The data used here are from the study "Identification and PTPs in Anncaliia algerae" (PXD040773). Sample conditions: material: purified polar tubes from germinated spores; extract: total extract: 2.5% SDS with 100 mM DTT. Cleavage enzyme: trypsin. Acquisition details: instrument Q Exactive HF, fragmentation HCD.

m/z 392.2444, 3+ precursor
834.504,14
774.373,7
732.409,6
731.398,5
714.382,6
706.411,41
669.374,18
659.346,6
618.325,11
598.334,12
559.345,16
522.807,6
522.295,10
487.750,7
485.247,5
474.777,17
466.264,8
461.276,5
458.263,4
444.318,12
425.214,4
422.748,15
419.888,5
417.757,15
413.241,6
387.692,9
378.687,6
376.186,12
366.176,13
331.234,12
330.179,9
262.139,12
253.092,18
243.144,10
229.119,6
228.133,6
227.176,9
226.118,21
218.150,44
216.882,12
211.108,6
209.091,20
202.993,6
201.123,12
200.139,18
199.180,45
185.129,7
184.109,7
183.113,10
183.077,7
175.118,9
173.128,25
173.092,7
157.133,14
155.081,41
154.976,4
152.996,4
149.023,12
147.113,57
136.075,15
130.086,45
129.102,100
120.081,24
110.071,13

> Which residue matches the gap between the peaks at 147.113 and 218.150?
The two peaks differ by 71.037; this matches alanine (A), residue mass 71.037.

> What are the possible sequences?
1. ILNKFDLIAK	very strong, 99%

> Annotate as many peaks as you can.
120.081 F immonium | 129.102 y1-H2O+ | 130.086 y1-NH3+ | 147.113 y1+ | 157.133 IA-CO internal | 185.129 IA internal | 199.180 a2+ | 200.139 y2-H2O+ | 201.123 y2-NH3+ | 218.150 y2+ | 227.176 b2+ | 228.133 LN internal | 229.119 DL internal | 243.144 NK internal | 331.234 y3+ | 376.186 FDL internal | 413.241 DLIA internal | 417.757 y7++ | 422.748 b7++ | 444.318 y4+ | 466.264 y8-NH3++ | 474.777 y8++ | 522.807 y9-NH3++ | 559.345 y5+ | 706.411 y6+ | 714.382 b6-NH3+ | 731.398 b6+ | 834.504 y7+